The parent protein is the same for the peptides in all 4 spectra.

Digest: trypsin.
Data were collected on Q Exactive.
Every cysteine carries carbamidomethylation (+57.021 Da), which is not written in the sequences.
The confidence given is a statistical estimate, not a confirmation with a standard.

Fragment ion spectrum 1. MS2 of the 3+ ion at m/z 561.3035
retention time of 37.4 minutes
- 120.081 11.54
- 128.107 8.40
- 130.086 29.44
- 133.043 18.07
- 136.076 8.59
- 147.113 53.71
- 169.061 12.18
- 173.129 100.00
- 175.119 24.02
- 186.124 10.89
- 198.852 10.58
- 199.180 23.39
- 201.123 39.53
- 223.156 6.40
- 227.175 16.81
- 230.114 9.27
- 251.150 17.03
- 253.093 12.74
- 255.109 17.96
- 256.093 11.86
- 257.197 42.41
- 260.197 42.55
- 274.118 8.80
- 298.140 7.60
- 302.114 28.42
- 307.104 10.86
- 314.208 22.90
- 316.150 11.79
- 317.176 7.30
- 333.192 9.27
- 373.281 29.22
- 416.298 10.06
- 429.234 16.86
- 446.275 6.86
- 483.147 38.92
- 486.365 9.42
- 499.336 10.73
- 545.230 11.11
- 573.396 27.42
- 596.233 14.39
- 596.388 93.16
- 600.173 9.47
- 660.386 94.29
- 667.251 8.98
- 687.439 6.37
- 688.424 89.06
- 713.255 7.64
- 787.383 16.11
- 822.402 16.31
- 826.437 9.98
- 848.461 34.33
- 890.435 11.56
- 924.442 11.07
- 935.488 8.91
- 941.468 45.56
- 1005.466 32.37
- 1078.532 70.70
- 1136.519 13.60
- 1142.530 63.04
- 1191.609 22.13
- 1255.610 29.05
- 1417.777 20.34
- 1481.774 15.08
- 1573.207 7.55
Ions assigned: y1 +R 175.119; y3 +LK 416.298; y5 +PM[+15.9949] 660.386; y7 +DD 890.435; y8 +D 1005.466; y9 +H 1142.530; y10 +L 1255.610; y12 +LI 1481.774; b2 +TV 201.123; b3 +L 314.208; y4-CH4SO 499.336; y5-CH4SO 596.388; y7-CH4SO 826.437; y8-CH4SO 941.468; y9-CH4SO 1078.532; y10-CH4SO 1191.609; y12-CH4SO 1417.777; a2 173.129; HDDD internal 483.147
Match: TVLILHDDDPM[+15.9949]LKR 99%

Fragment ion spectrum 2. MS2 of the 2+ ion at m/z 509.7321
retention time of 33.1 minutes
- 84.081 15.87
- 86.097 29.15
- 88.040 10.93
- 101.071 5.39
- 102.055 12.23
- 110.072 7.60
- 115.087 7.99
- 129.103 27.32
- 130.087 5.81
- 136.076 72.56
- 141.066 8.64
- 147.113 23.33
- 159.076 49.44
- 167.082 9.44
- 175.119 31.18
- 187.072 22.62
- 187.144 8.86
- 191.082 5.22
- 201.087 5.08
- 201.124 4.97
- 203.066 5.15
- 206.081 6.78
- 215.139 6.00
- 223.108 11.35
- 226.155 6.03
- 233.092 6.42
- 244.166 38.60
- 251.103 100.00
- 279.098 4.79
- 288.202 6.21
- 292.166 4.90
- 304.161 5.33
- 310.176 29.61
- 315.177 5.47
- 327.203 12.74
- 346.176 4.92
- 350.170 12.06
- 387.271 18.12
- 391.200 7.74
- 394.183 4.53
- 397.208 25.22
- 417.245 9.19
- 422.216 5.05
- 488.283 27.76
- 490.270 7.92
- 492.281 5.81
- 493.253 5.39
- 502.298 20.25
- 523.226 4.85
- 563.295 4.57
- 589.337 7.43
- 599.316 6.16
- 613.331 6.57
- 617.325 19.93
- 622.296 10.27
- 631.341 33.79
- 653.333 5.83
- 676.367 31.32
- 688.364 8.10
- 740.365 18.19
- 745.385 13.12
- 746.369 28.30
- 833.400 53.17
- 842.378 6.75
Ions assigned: y1 +K 147.113; y2 +P 244.166; y3 +M[+15.9949] 391.200; y4 +V 490.270; y5 +Y 653.333; y6 +S 740.365; b2 +DY 279.098; y1-H2O 129.103; y1-NH3 130.087; y2-H2O 226.155; y3-CH4SO 327.203; y5-CH4SO 589.337; y6-CH4SO 676.367; a1 88.040; a2 251.103; SYV internal 350.170; imm. K-NH3 84.081; imm. Y 136.076
Match: DYSYVM[+15.9949]PK 99%
Likely interfering peptide: VGGHAAEYGAEALER, charge 3, m/z 510.58; its peaks: y1 175.119; y2 304.161; y3 417.245; b5 422.216; y4 488.283; b6 493.253; y5 617.325; b7 622.296; y6 688.364; y7 745.385; b9 842.378

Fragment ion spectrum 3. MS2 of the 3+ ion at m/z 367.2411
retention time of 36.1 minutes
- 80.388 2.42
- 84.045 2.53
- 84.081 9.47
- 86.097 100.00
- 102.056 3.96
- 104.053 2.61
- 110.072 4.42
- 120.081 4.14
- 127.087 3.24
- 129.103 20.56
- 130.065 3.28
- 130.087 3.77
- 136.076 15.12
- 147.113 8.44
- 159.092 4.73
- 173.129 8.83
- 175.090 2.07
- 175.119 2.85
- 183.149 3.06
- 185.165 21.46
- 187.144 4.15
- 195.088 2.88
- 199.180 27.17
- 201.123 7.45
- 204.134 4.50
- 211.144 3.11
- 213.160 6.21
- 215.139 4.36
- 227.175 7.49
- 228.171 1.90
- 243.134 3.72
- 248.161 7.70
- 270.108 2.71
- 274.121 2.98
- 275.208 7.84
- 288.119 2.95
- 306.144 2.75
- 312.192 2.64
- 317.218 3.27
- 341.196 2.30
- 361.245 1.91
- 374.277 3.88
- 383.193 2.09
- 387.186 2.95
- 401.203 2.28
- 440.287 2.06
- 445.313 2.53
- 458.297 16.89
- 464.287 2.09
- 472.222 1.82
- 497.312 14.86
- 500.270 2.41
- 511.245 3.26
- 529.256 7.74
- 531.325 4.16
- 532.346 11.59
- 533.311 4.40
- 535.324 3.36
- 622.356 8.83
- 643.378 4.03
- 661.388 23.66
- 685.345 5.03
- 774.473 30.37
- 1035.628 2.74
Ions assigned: y1 +K 147.113; y2 +K 275.208; y3 +V 374.277; y4 +A 445.313; y5 +S 532.346; y6 +E 661.388; y7 +L 774.473; b2 +VL 213.160; y1-H2O 129.103; y1-NH3 130.087; y6-H2O 643.378; a2 185.165; LI-CO internal 199.180; LE-CO internal 215.139; LI internal 227.175; VK internal 228.171; LE internal 243.134; ESA-H2O internal 270.108; ESA internal 288.119; ESAV internal 387.186; LESA internal 401.203; imm. E-H2O 84.045; imm. K-NH3 84.081; imm. L/I 86.097; imm. E 102.056
Match: VLILESAVKK 99%
Likely interfering peptide: LSAFIGK, charge 2, m/z 368.22; its peaks: b2 201.123; y2 204.134; y3 317.218; y4 464.287; y5 535.324; y6 622.356

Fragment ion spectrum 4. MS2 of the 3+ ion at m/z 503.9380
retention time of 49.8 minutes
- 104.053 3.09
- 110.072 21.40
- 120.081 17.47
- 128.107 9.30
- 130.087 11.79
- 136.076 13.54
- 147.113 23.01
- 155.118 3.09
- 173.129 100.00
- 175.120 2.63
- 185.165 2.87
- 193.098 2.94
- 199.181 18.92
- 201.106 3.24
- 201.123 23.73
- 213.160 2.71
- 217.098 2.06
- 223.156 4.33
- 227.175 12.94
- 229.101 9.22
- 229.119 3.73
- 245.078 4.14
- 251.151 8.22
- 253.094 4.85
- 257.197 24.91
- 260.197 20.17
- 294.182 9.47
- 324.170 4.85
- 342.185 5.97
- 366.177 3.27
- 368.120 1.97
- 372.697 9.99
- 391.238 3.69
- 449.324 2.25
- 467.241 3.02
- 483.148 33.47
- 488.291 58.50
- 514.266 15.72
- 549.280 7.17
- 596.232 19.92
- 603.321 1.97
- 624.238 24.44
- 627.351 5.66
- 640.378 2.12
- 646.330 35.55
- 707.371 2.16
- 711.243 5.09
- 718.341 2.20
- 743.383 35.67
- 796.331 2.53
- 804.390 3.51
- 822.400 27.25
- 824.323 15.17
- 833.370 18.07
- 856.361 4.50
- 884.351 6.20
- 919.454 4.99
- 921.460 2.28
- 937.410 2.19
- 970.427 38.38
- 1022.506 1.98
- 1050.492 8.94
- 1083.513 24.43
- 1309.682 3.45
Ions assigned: y1 +K 147.113; y2 +L 260.197; y3 +M 391.238; y4 +P 488.291; y5 +D 603.321; y6 +D 718.341; y7 +D 833.370; y8 +H 970.427; y9 +L 1083.513; y11 +LI 1309.682; b2 +TV 201.123; b9 1022.506; y1-NH3 130.087; a2 173.129; VL-CO internal 185.165; LI-CO internal 199.181; PM-CO internal 201.106; VL internal 213.160; LH-CO internal 223.156; LI internal 227.175; PM internal 229.101; LH internal 251.151; HD internal 253.094; PML internal 342.185; LHD internal 366.177; HDD internal 368.120; HDDD internal 483.148; imm. M 104.053; imm. H 110.072
Match: TVLILHDDDPMLK 99%
Likely interfering peptide: DAAHDGGPYIGYFK, charge 3, m/z 504.24; its peaks: y2 294.182; y4 514.266; b7 624.238; y5 627.351; b9 884.351

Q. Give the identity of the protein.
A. Large ribosomal subunit protein uL4 (rplD, A0A0B7H216, Treponema phagedenis).

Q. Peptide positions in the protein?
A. DYSYVMPK (95-102), TVLILHDDDPMLK (151-163), TVLILHDDDPMLKR (151-164), VLILESAVKK (191-200).

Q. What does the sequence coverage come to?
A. 15% of the sequence (32 out of 211 residues).